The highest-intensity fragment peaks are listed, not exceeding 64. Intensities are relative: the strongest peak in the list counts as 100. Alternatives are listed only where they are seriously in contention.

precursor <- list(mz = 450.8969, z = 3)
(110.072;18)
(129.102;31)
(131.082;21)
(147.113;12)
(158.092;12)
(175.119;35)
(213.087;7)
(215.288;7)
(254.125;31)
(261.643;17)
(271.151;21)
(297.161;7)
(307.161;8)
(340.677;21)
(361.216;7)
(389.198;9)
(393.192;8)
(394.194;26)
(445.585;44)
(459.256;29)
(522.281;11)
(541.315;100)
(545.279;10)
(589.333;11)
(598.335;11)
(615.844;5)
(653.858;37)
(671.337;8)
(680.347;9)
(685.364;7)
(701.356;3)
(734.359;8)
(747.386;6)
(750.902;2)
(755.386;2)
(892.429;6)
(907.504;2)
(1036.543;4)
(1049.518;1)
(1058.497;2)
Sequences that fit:
1. SAHRLDPDPSQK [very likely, 90%]
PTMs: none
Mass error: +0.1 ppm
Cleavages seen: 3 of 11
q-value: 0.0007
Protein: Treacle protein (Tcof1, O08784)
Residues the ladder does not order: S1-D6, P7-D8, P9-Q11
Peak annotations:
| m/z | ion |
|---|---|
| 129.10 | y1-H2O |
| 459.26 | y4 |
| 340.68 | b6 2+ |
| 131.08 | a2 |
| 110.07 | imm. H |
| 147.11 | y1 |
| 522.28 | internal HRLD |
| 680.35 | b6 |
| 671.34 | y6 |
| 892.43 | b8 |
| 1058.50 | b10-H2O |

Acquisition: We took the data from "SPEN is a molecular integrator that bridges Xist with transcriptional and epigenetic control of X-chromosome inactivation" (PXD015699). Origin (species): Mus musculus. Experimental condition: material: nuclear extract; extract: GFP-trap immunoprecipitate. Proteins were proteolysed with trypsin. Tandem mass spectra were obtained on Q Exactive HF-X by means of HCD fragmentation.